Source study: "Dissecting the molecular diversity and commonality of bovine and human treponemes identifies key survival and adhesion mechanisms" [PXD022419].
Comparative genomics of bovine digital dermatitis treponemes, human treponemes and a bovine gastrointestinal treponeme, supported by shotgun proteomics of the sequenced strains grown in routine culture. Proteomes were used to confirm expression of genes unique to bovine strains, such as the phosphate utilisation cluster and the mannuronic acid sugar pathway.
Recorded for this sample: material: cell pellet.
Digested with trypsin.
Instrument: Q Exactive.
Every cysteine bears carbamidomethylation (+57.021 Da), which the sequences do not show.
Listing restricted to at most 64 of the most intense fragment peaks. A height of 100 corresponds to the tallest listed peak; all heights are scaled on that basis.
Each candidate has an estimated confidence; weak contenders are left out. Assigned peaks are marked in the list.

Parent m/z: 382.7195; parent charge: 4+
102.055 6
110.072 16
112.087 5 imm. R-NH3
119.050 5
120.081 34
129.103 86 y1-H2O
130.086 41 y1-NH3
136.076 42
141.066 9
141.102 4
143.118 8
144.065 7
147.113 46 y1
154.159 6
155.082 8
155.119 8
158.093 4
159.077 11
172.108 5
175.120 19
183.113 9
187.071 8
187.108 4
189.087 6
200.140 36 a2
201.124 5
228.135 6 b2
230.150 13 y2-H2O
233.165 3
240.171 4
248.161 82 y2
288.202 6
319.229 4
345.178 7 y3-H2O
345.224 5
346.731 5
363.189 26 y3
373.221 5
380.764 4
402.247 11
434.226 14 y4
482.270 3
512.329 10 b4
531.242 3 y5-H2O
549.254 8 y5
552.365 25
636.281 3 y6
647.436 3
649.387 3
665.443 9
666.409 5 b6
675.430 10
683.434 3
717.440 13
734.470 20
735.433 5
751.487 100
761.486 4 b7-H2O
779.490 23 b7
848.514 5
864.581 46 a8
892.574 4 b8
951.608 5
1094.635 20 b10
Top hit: NLRKPGILSDADTK, probability 99%
Mods: none; Calculated mass: 1526.8417 Da; Intensity explained: 51%; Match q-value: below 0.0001; Residues whose order the peaks leave open: N1-L2, R3-K4, P5-G6